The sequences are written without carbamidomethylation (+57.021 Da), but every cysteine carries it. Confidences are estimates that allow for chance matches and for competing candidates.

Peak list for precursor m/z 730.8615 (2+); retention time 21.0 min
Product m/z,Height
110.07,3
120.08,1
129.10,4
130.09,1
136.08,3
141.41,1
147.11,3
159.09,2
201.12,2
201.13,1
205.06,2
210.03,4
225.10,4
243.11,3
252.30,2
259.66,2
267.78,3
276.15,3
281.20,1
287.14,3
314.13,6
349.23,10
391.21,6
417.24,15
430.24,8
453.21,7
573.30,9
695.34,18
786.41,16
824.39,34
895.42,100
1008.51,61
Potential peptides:
  LDSHLAEQFSTGR	0.90
Backbone bonds with an ion: 4 of 12 | Protein: 40S ribosomal protein S8 (CHLRE_06g272800v5, A8HVQ1) | Measured neutral mass: 1459.708 Da | Stretches of unproven order: L1-H4, Q8-R13
Peak identities: {"y6": 695.34, "y7": 824.39, "y8": 895.42, "y9": 1008.51, "b4": 453.21, "a2": 201.12, "int SH": 225.10, "immonium H": 110.07, "immonium F": 120.08}

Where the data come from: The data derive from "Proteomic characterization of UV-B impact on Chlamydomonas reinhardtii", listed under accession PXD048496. Sample organism: Chlamydomonas reinhardtii. Recorded for this sample: material: cells, membrane-enriched pellet; treatment: UV-B; time: 16 h; medium: High Salt Medium. Proteins were cut into peptides with trypsin. Data were collected on Q Exactive HF.